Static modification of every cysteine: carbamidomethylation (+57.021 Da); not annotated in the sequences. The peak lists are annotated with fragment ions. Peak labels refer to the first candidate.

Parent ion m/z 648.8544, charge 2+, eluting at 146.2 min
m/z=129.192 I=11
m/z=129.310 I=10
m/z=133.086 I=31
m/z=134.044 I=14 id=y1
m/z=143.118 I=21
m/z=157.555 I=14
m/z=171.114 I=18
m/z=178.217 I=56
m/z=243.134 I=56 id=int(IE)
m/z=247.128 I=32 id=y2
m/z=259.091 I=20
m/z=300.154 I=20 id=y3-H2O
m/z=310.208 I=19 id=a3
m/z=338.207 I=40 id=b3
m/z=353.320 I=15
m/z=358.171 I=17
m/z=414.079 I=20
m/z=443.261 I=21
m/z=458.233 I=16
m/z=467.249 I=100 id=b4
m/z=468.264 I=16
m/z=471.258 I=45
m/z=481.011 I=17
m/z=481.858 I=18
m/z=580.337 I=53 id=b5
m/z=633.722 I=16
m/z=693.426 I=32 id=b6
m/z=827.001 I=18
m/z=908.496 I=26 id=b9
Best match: [-18.0106]-ELIEIISGAAALD
Estimated confidence: 70%
Measured neutral mass: 1295.694 Da

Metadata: This one is from Homo sapiens. Sample conditions: material: retinal pigment epithelium, organelle-enriched fraction; clinical group: no AMD (Minnesota Grading System stage 1). The protease here was trypsin. Recorded on Orbitrap Fusion Lumos.